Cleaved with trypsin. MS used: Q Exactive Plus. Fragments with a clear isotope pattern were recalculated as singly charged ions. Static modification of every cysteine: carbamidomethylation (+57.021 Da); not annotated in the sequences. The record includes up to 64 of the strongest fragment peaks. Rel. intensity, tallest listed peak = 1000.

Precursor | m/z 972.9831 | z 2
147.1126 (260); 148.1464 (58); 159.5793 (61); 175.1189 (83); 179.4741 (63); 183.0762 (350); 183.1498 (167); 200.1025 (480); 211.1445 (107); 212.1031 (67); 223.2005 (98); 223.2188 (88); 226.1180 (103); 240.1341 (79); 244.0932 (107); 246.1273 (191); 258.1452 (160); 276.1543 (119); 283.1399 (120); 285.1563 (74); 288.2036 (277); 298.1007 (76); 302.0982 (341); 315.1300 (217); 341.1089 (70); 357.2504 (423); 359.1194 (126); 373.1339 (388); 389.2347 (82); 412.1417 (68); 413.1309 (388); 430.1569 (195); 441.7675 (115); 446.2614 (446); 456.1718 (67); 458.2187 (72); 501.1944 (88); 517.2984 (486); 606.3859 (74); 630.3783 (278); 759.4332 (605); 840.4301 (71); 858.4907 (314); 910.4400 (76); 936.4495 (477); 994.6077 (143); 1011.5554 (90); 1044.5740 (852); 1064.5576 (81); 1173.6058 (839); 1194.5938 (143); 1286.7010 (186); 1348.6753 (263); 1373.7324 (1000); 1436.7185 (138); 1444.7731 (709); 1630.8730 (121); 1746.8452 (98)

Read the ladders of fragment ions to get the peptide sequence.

The precursor is at m/z 972.9831, its charge is 2+, and its neutral mass is 1943.952 Da.

y series, read from the C-terminus, starting from water plus a proton (19.018):
y1 147.1126: +128.0948 = K
y2 276.1543: +129.0417 = E
y3 389.2347: +113.0804 = L/I
y4 446.2614: +57.0267 = G
y5 517.2984: +71.0370 = A
y6 630.3783: +113.0799 = L/I
y7 759.4332: +129.0549 = E
y8 858.4907: +99.0575 = V
y9 1044.5740: +186.0833 = W
y10 1173.6058: +129.0318 = E
y11 1286.7010: +113.0952 = L/I
y12 1373.7324: +87.0314 = S
y13 1444.7731: +71.0407 = A
What remains between the final y ion and the whole peptide (MH+)? 500.19 = an unassigned stretch

b series | from N-terminus | start H+ (1.007):
b2 200.1025: +199.0952 = possibly A + Q (order not shown)
b3 315.1300: +115.0275 = D
b4 430.1569: +115.0269 = D
b5 501.1944: +71.0375 = A

What the steps support is (199.0952 Da)DDAASLEWVELAGLEK; they leave the rest open. L is written for L/I.

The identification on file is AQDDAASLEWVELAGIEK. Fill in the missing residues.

AQ accounts for the 199.0952 gap (calc. 199.096).
Calculated mass 1943.948 Da; observed 1943.952 Da.

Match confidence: firm, 99%
Annotated peaks: y1 at 147.11 | b2-17 at 183.08 | b2 at 200.10 | int QD at 244.09 | y2-18 at 258.15 | y2 at 276.15 | b3-17 at 298.10 | int DDA at 302.10 | b3 at 315.13 | int QDD at 359.12 | int DDAA at 373.13 | y3 at 389.23 | b4-18 at 412.14 | b4-17 at 413.13 | b4 at 430.16 | y4 at 446.26 | b5 at 501.19 | y5 at 517.30 | y6 at 630.38 | y7 at 759.43 | y8 at 858.49 | y9 at 1044.57 | y10 at 1173.61 | y11 at 1286.70 | y12 at 1373.73 | y13 at 1444.77